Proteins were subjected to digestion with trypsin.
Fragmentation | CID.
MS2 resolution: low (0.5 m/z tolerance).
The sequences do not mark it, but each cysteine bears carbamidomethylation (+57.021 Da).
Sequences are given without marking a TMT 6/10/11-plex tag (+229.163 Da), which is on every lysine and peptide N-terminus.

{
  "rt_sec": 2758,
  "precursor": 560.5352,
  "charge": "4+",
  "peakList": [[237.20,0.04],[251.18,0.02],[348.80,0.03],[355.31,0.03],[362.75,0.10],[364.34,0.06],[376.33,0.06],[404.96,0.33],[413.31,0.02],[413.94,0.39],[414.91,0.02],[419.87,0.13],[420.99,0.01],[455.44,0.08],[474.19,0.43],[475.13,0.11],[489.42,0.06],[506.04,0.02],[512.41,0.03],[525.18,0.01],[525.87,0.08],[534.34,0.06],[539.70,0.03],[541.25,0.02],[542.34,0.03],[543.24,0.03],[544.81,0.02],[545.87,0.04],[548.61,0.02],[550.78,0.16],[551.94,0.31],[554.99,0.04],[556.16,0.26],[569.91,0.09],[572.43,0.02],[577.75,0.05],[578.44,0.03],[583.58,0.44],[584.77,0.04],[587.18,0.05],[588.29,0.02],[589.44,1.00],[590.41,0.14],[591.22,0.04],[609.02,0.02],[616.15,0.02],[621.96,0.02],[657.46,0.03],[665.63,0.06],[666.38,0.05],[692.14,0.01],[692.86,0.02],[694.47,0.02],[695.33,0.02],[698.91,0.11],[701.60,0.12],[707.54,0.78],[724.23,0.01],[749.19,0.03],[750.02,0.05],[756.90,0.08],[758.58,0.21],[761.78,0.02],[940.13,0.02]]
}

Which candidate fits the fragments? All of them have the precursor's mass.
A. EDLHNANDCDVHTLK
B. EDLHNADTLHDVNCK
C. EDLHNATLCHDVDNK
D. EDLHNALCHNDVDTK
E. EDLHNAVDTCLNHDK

Final answer: A, EDLHNANDCDVHTLK. Matches among the b and y ions: 24 for A, 16 for B, 17 for C, 16 for D and 18 for E.

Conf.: almost certain, 99%
Fragment matches: 362.75 is b4^2, 376.33 is y1, 413.94 is y5^2, 419.87 is b5^2, 455.44 is b6^2, 474.19 is b2, 475.13 is b2 13C, 489.42 is y2, 512.41 is b7^2, 550.78 is b12^3, 556.16 is parent-H2O^4, 569.91 is b8^2, 572.43 is y3-H2O, 589.44 is y13^3, 701.60 is y10^2, 707.54 is b10^2, 756.90 is b11^2, 758.58 is y11^2